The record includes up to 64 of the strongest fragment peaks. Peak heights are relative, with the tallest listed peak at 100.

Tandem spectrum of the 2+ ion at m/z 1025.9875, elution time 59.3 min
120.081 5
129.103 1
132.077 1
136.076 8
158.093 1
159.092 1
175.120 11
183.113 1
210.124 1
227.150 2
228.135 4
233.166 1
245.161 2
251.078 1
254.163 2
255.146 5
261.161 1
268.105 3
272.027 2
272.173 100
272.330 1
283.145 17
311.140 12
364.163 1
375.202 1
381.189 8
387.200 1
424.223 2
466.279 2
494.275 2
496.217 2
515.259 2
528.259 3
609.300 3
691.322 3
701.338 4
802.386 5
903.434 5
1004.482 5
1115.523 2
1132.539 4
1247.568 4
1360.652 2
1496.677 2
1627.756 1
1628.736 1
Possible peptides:
1) YFLNH[Oxidation]IDQTTTWQDPR [favoured, 75%]
2) something unlisted [outside chance, 25%]
Annotated peaks: 120.081 [imm F]; 136.076 [imm Y]; 158.093 [y1-NH3]; 159.092 [imm W]; 175.120 [y1]; 228.135 [int LN]; 233.166 [int FL-CO]; 254.163 [y2-H2O]; 255.146 [y2-NH3]; 261.161 [int FL]; 268.105 [int NH[Oxidation]]; 272.173 [y2]; 283.145 [a2]; 311.140 [b2]; 375.202 [int FLN]; 381.189 [int LNH[Oxidation]]; 387.200 [y3]; 424.223 [b3]; 494.275 [int LNH[Oxidation]I]; 496.217 [int NH[Oxidation]ID]; 515.259 [y4]; 528.259 [int FLNH[Oxidation]]; 691.322 [b5]; 701.338 [y5]; 802.386 [y6]; 903.434 [y7]; 1004.482 [y8]; 1115.523 [y9-NH3]; 1132.539 [y9]; 1247.568 [y10]; 1360.652 [y11]; 1496.677 [y12-NH3]; 1627.756 [y13]

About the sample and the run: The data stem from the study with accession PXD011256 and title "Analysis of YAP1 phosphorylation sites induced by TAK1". Origin (species): Homo sapiens. Experimental condition: strain: HEK293T; material: cells; genotype: Flag-YAP with HA-TAK1 overexpression; extract: anti-Flag immunoprecipitate (YAP). Digestion enzyme: trypsin. The peptide ions were fragmented by HCD; the mass spectrometer was LTQ Orbitrap Elite.